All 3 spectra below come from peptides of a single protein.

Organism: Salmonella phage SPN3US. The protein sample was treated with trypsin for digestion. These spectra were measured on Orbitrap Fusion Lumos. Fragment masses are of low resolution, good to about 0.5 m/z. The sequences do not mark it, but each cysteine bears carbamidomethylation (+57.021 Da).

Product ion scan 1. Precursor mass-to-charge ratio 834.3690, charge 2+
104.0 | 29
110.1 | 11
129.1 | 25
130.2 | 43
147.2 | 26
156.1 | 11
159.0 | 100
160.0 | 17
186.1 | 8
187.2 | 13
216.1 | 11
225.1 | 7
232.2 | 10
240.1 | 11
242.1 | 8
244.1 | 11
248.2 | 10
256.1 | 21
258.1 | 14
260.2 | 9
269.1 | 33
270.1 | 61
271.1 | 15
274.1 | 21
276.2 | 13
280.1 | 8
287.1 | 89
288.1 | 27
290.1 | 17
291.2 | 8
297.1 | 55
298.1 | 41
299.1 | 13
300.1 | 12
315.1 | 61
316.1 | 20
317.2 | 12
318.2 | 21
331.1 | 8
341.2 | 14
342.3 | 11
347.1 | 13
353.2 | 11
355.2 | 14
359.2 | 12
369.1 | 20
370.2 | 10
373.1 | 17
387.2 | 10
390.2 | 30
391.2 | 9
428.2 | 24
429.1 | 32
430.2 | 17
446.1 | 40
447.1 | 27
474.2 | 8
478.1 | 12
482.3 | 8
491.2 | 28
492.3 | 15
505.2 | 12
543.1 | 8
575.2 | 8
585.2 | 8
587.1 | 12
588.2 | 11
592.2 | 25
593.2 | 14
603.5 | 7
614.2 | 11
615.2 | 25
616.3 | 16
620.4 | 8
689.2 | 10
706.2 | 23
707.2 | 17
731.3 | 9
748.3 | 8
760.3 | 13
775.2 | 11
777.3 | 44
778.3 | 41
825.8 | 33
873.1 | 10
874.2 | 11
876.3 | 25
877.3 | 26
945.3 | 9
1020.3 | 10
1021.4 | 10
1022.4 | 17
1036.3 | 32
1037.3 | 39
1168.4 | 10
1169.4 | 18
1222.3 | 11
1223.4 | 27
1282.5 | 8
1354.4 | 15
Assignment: QWMWCVANTTNEK
Posterior probability: 99%
Alternatives: none found
Assignments:
104.0: immonium M
129.1: y1-H2O
147.2: y1
159.0: immonium W
258.1: y2-H2O
276.2: y2
287.1: a2
297.1: b2-H2O
315.1: b2
373.1: y3-NH3
390.2: y3
391.2: y3 iso1
428.2: b3-H2O
429.1: b3-NH3
446.1: b3
474.2: y4-NH3
491.2: y4
575.2: y5-NH3
592.2: y5
614.2: b4-H2O
615.2: b4-NH3
706.2: y6
760.3: y7-NH3
775.2: b5-NH3
777.3: y7
825.8: precursor-H2O^2+
874.2: b6-NH3
876.3: y8
945.3: b7-NH3
1036.3: y9
1222.3: y10

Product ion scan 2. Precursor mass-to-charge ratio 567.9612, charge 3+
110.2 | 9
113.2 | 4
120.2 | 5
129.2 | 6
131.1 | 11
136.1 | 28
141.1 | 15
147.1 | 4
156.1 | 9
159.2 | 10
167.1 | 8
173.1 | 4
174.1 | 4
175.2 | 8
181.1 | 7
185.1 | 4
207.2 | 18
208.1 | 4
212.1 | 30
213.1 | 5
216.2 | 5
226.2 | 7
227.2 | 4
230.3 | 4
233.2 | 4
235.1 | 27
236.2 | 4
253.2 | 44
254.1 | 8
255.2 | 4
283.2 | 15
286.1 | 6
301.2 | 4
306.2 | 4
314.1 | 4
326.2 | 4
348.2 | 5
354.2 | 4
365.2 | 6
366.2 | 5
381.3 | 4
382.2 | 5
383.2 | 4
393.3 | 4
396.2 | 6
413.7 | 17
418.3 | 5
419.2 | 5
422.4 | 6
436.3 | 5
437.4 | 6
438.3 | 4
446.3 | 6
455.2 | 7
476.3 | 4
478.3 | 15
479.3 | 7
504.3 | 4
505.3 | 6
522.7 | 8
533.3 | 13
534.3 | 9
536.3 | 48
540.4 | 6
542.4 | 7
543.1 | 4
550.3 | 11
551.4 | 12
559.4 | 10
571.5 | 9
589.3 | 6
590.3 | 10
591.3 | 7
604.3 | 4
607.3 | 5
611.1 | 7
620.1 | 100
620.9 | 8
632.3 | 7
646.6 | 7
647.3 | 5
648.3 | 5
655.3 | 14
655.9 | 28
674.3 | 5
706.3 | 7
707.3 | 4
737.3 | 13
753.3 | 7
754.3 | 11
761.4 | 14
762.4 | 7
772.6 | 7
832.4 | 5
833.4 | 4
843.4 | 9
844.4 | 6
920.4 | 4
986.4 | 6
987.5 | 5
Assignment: GTAYAPGQLHVEPKPH
Posterior probability: 99%
Alternatives: none found
Assignments:
110.2: immonium H
131.1: a2
136.1: immonium Y
141.1: b2-H2O
156.1: y1
159.2: b2
212.1: b3-H2O
230.3: b3
235.1: y2-H2O
253.2: y2
393.3: b4
478.3: y4
533.3: a6
571.5: y10^2+
590.3: y5-NH3 or a7
607.3: y5
620.1: y11^2+
655.3: y12^2+
706.3: y6
737.3: y13^2+
843.4: y7

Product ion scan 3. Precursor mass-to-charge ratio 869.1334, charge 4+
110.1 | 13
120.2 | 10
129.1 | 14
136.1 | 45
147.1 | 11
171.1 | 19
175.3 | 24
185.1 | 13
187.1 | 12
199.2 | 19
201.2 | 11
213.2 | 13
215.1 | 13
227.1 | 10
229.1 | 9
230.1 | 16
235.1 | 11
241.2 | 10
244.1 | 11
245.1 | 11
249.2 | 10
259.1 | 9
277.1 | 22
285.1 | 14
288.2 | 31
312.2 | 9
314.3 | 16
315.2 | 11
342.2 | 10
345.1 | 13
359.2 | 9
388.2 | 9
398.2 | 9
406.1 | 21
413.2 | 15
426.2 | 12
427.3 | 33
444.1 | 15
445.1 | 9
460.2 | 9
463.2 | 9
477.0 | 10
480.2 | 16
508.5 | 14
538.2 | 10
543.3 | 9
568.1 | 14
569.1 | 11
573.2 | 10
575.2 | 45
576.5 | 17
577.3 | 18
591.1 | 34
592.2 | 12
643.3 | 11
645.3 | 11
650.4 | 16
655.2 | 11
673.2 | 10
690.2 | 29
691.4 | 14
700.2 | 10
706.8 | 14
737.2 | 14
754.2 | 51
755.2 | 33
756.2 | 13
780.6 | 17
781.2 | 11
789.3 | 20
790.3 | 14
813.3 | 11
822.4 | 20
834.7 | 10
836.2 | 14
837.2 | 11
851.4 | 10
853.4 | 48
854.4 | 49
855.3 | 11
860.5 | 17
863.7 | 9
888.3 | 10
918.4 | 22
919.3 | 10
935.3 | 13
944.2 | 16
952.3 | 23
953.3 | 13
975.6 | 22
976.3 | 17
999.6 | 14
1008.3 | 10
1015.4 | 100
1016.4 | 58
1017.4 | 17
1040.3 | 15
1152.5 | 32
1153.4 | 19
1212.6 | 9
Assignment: M(+15.99)EEGQYVVVDNDENEFM(+15.99)LFHPEVDASEIR
Posterior probability: 99%
Alternatives: none found
Assignments:
110.1: immonium H
136.1: immonium Y
277.1: b2
288.2: y2 or y5^2+
406.1: b3
427.3: b7^2+
573.2: b5-H2O
575.2: y5
591.1: b5
592.2: b5 iso1
673.2: y6-NH3
690.2: y6
691.4: y6 iso1
737.2: b6-NH3
754.2: b6
755.2: b6 iso1
789.3: y7
836.2: b7-NH3
853.4: b7
854.4: y14^2+
918.4: y8
919.3: y8 iso1
935.3: b8-NH3
952.3: b8
953.3: b8 iso1
975.6: y16^2+
1015.4: y9
1016.4: y9 iso1
1152.5: y10
1153.4: y10 iso1

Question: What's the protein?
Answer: Uncharacterized protein (SPN3US_0110, G5DEK3).

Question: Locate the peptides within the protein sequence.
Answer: MEEGQYVVVDNDENEFMLFHPEVDASEIR (34-62), QWMWCVANTTNEK (77-89), GTAYAPGQLHVEPKPH (90-105).

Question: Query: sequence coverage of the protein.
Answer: A total of 58 of 105 residues (55%).